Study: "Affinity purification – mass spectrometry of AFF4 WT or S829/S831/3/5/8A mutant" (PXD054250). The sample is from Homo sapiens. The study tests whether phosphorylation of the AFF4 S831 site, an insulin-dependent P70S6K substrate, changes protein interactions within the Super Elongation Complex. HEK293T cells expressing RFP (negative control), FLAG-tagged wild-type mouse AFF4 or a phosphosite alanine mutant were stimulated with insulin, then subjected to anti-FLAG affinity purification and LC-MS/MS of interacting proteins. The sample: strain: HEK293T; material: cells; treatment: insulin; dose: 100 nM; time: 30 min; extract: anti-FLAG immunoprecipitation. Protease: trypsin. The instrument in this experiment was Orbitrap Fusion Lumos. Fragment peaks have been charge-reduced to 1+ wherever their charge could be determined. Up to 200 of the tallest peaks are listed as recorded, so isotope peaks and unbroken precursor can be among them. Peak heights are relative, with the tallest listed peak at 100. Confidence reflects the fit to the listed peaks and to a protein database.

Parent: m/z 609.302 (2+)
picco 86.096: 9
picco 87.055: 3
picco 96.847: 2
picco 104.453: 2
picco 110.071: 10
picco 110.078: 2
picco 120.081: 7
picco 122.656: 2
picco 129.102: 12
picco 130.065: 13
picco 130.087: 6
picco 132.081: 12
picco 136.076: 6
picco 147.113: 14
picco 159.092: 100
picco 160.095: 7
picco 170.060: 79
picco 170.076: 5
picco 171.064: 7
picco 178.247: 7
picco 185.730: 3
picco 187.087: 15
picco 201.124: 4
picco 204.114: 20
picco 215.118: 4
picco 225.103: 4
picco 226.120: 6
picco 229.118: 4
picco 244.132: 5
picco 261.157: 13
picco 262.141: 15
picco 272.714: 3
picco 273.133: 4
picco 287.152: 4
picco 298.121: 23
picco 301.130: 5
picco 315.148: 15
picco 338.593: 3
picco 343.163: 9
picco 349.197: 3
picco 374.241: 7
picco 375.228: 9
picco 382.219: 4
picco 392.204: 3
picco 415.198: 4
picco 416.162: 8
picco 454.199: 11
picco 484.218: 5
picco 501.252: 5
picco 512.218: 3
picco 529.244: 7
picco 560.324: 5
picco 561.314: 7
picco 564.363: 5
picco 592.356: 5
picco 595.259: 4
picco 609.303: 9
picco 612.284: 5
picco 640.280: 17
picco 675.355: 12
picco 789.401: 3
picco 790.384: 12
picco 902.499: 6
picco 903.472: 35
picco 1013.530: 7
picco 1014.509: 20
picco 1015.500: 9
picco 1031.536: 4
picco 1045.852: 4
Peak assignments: imm(L/I) 86.096, imm(N) 87.055, y1-NH3+ 130.087, y1+ 147.113, imm(W) 159.092, imm(W) iso1 160.095, y2-H2O+ 244.132, y2+ 262.141, a2+ 287.152, b2-NH3+ 298.121, b2+ 315.148, LDN internal 343.163, y3+ 375.228, DNW internal 416.162, LDNW internal 529.244, y4+ 561.314, b5-NH3+ 640.280, y5+ 675.355, y6+ 790.384, y7+ 903.472, y8-H2O+ 1013.530, y8-NH3+ 1014.509, y8+ 1031.536
Putative peptide: WQLDNWLN(+0.98)K, 0.75 / WQLDN(+0.98)WLNK, 0.20
The site of the modification is ambiguous.
Species: Homo sapiens
Precursor neutral mass: 1216.589 Da